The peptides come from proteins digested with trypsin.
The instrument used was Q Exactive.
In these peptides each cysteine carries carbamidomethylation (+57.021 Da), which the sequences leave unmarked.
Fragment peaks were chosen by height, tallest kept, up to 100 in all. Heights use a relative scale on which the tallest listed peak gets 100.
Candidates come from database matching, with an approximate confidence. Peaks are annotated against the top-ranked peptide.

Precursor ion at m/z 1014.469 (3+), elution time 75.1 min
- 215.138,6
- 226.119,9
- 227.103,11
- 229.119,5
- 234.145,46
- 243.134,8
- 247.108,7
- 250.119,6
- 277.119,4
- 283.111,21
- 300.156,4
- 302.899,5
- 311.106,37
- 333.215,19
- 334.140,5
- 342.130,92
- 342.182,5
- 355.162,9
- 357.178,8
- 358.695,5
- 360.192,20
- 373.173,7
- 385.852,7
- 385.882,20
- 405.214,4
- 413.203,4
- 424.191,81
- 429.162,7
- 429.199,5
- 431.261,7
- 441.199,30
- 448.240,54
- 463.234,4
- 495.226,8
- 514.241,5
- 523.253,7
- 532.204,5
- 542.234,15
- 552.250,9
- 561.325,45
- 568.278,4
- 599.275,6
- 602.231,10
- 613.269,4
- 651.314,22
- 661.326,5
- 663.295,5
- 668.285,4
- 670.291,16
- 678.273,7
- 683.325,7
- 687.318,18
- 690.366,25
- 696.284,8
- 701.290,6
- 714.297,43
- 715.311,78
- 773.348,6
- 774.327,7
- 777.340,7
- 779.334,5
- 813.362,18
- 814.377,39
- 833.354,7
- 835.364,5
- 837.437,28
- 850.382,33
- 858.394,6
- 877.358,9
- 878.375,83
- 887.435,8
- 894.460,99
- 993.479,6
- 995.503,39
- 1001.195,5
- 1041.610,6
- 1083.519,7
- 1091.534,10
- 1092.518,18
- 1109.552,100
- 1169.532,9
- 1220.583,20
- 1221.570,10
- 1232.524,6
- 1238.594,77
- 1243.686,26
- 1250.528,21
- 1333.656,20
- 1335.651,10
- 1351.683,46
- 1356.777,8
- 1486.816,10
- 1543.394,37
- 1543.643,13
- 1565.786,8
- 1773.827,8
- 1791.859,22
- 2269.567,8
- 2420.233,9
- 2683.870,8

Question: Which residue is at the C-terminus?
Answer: Residue: lysine (K).

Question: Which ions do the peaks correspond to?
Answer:
y2	234.145
y3	333.215
y4	448.240
y5	561.325
y6	690.366
y7	837.437
y8	894.460
y9	995.503
y10	1109.552
y11	1238.594
y12	1351.683
y14	1565.786
y16	1791.859
b2	311.106
b3	424.191
b4	495.226
b5	552.250
b6	715.311
b7	878.375
b11	1250.528
y10-H2O	1091.534
y10-NH3	1092.518
y11-H2O	1220.583
y11-NH3	1221.570
y12-H2O	1333.656
y16-H2O^2	887.435
b2-CH4SO	247.108
b3-CH4SO	360.192
b6-CH4SO	651.314
b7-CH4SO	814.377
b11-H2O	1232.524
a2	283.111
a6	687.318
a7	850.382
int LE-CO	215.138
int PE	227.103
int LD	229.119
int LE	243.134
int FE	277.119
int GFE	334.140
int PED	342.130
int LEN	357.178
int PTSS	373.173
int YLAG	405.214
int SPED	429.162
int PEDV	441.199
int PEDVLE	683.325

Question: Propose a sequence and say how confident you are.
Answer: M[Oxidation]YLAGYYPTSSPEDVLENTGFELDVSK (secure, 99%)

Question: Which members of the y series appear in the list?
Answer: y2, y3, y4, y5, y6, y7, y8, y9, y10, y11, y12, y14 and y16.

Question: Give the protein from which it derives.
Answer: CoA-transferase subunit beta (gctB, A0A0B7GUQ3, Treponema phagedenis), residues 207 to 233.

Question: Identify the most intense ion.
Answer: m/z 1109.552: y10, the last 10 residues (NTGFELDVSK), charge 1+.